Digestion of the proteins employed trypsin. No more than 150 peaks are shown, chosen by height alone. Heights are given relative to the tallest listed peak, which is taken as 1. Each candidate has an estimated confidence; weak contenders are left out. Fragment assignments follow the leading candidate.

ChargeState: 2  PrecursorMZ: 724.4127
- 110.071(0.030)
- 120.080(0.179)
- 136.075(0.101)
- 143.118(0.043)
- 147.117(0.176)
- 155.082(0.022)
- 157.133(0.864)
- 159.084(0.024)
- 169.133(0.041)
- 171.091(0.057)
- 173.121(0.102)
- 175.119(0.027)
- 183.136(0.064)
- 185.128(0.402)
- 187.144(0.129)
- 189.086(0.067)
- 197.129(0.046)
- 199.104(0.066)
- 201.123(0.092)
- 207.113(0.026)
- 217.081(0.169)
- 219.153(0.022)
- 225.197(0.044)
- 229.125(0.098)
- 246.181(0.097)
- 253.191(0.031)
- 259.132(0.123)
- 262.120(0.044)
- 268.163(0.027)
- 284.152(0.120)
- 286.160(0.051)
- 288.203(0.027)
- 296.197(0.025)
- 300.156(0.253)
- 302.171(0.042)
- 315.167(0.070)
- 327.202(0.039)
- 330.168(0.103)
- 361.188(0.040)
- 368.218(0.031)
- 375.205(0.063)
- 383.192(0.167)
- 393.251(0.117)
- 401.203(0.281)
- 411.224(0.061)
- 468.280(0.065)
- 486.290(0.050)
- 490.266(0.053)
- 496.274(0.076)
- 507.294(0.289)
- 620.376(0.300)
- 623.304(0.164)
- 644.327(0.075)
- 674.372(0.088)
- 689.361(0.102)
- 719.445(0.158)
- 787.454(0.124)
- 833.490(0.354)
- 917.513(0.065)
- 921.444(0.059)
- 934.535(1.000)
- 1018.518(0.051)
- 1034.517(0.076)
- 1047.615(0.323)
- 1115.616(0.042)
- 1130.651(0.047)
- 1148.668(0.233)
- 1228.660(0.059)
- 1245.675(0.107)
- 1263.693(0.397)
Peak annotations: y8 = 934.54 | a2 = 157.13 | b2 = 185.13 | y11 = 1263.69 | y7 = 833.49 | y9 = 1047.62 | y5 = 620.38 | y4 = 507.29 | b4 = 401.20 | b3 = 300.16 | y10 = 1148.67 | immonium F = 120.08 | int DT = 217.08 | b4-H2O = 383.19 | y6 = 719.45 | y3 = 393.25 | y11-H2O = 1245.68 | int LDT = 330.17 | y2 = 246.18 | b5-H2O = 496.27 | int TNV = 315.17 | int DT-CO = 189.09 | y8-NH3 = 917.51 | int LNF = 375.21 | y4-NH3 = 490.27 | y10-H2O = 1130.65 | int NF = 262.12 | int NFV = 361.19 | int NVL = 327.20
Putative peptide: ALDTLTNVLNFVK
Match confidence: 0.99
Next best: n/a
Elemental formula: C66H110N16O20
Precursor mass error: +1.8 ppm
Backbone bonds with an ion: 10 of 12
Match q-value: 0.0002
Stretches of unproven order: A1-L2, V12-K13